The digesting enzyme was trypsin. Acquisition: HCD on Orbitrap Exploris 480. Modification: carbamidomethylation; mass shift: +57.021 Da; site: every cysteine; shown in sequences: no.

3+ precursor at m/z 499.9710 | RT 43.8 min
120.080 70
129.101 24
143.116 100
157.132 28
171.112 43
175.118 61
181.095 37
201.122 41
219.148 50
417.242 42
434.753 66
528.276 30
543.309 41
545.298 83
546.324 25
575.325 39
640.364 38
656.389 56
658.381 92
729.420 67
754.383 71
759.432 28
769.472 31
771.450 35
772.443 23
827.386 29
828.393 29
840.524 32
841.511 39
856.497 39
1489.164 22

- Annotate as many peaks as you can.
  y1 (175.118); y3 (417.242); y4 (545.298); y5 (658.381); y6 (729.420); b5 (543.309); b6 (656.389); b7 (769.472); b8 (840.524); y4-NH3 (528.276); y5-H2O (640.364)

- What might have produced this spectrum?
  KATEILLALQIER
ID confidence: 99%

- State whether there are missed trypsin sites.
  Missed cleavage count: 1; located after K1.